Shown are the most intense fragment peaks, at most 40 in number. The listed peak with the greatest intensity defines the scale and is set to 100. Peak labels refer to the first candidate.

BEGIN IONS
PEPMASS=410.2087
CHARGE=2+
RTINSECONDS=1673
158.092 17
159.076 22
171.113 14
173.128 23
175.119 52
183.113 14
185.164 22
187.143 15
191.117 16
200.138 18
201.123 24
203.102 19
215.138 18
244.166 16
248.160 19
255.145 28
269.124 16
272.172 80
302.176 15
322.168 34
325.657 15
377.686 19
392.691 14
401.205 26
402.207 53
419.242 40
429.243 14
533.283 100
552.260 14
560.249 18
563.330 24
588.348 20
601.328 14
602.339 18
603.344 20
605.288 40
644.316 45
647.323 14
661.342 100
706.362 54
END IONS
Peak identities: {"y1 +R": 175.12, "y2 +P": 272.17, "y3 +F": 419.24, "y4 +N": 533.28, "y5 +Q": 661.34, "b2 +GT": 159.08, "y1-17": 158.09, "y2-17": 255.15, "y5-17": 644.32, "b3-18": 269.12, "p-18^2": 401.21}
Possible sequences: {"GTQNFPR": "firm"}
Modifications: none
Elemental formula: C35H54N12O11
Error: -0.8 ppm
Share of listed intensity explained: 46%
Bonds covered: 5 of 6
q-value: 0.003
From protein: Peptidyl-tRNA hydrolase (pth, O66677)
Position in protein: 124-130
Protein's organism: Aquifex aeolicus
Neutral mass: 818.403 Da
Peptide ends: one end was not made by the enzyme

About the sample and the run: This one is from Aquifex aeolicus. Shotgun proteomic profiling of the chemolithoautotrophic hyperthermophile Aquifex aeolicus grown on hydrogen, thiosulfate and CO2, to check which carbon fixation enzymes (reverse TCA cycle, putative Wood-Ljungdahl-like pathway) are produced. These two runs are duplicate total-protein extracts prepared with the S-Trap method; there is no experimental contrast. Peptides were generated by digestion with trypsin. Recorded with HCD fragmentation (instrument: Q Exactive).